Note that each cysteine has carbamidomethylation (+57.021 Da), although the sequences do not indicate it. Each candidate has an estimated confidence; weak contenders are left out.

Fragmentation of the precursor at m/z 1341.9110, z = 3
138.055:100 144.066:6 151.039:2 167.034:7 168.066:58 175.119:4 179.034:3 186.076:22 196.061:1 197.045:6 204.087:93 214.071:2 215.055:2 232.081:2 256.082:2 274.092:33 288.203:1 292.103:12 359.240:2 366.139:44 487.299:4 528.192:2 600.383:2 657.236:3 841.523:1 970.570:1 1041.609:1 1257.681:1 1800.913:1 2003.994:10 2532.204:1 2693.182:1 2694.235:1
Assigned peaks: HexNAc fragment oxonium at 138.055 | HexNAc oxonium at 204.087 | HexNAc-2H2O oxonium at 168.066 | HexHexNAc oxonium at 366.139 | HexNAc-H2O oxonium at 186.076 | Y1 at 2003.994 | HexNAc fragment oxonium at 144.066 | y4 at 487.299 | y1 at 175.119 | y3 at 359.240 | y5 at 600.383 | Hex2HexNAc oxonium at 528.192 | y9 at 1041.609 | Y0 at 1800.913 | y11 at 1257.681 | y8 at 970.570 | y7 at 841.523 | y2 at 288.203
Putative peptide: AENQTSEAEQLIQAIR, glycosylated (about 2223 Da of glycan, composition uncertain)
Confidence in the match: 0.90
Measured neutral mass: 4022.711 Da

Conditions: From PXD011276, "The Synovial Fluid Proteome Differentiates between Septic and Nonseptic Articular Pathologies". Sample origin: Equus caballus. Experimental condition: material: synovial fluid; health: osteoarthritis; extract: ProteoMiner low-abundance protein enrichment, on-bead tryptic digest. Peptides were generated by digestion with trypsin. Instrument of acquisition: Q Exactive.